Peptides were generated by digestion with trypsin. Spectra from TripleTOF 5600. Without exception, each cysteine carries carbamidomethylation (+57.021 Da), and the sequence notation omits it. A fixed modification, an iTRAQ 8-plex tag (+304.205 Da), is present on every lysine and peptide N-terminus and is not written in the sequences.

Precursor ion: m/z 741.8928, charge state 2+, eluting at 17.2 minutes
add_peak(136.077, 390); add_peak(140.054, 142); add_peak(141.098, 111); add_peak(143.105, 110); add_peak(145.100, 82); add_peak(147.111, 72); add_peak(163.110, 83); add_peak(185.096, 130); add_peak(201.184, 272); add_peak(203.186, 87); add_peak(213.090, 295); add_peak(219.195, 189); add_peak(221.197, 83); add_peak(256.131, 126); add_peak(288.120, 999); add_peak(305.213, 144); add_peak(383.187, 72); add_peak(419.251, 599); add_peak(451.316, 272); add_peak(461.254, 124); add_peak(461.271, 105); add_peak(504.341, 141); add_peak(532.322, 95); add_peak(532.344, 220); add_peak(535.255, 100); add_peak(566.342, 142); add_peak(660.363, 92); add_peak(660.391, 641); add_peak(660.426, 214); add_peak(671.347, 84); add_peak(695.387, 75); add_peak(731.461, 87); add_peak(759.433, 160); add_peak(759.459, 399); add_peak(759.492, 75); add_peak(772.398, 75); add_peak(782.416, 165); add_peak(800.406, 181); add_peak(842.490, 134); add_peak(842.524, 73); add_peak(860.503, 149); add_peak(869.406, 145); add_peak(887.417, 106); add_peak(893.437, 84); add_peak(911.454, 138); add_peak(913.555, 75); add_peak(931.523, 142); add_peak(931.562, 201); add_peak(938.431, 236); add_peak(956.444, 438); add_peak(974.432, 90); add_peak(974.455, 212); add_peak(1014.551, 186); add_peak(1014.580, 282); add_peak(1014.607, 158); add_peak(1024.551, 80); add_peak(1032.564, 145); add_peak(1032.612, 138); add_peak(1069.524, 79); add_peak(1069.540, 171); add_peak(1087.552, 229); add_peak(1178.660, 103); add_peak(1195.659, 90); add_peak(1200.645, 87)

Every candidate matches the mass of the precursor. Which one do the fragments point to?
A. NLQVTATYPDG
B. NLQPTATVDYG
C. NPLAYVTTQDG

The peptide is NLQVTATYPDG (A).

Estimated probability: 99%
Marked peaks:
- 288.120: y3
- 660.391: b3
- 419.251: b1
- 759.459: b4
- 136.077: imm. Y
- 1014.580: b7-H2O
- 532.344: b2
- 931.562: b6
- 860.503: b5
- 305.213: tag ion
- 504.341: a2
- 1032.612: b7
- 842.490: b5-H2O
- 1195.659: b8
- 913.555: b6-H2O